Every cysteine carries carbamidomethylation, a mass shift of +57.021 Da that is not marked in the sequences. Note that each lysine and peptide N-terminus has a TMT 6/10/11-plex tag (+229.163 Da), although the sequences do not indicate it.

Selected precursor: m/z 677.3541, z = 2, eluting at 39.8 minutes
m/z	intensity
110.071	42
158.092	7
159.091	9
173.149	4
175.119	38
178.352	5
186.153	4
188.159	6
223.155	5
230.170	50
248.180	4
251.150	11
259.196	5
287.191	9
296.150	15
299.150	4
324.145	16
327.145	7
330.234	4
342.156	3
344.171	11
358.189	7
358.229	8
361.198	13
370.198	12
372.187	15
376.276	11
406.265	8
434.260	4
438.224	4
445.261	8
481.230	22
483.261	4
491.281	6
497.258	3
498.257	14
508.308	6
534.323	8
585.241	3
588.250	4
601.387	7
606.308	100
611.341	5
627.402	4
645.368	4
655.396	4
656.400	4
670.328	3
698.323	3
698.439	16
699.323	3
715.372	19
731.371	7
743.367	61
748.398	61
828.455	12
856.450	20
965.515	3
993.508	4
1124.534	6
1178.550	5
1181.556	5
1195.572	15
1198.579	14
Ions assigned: 175.119 = y1 +R; 361.198 = y2 +W; 498.257 = y3 +H; 611.341 = y4 +I; 748.398 = y5 +H; 287.191 = b1 +G; 434.260 = b2 +F; 491.281 = b3 +G; 606.308 = b4 +D; 743.367 = b5 +H; 372.187 = b5(2+); 856.450 = b6 +I; 993.508 = b7 +H; 497.258 = b7(2+); 158.092 = y1-NH3; 344.171 = y2-NH3; 481.230 = y3-NH3; 731.371 = y5-NH3; 259.196 = a1; 406.265 = a2; 715.372 = a5; 828.455 = a6; 965.515 = a7; 223.155 = int. HI-CO; 251.150 = int. HI; 296.150 = int. HW-CO; 324.145 = int. HW; 110.071 = imm(H); 159.091 = imm(W); 230.170 = tag ion
Potential peptides: {"GFGDHIHWR": "very strong"}
Modifications: only the fixed ones; Monoisotopic mass: 1352.6941 Da; Backbone bonds with an ion: 8 of 8; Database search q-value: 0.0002; Order taken from the database: none

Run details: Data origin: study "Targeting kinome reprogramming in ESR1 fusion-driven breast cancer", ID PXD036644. Species in the dataset: Homo sapiens and Mus musculus. Experimental condition: material: patient-derived xenograft tumor; clinical group: ER-positive breast cancer; fraction: 05. Digestion enzyme: trypsin. Peptides were fragmented with HCD and the spectra were recorded on LTQ Orbitrap.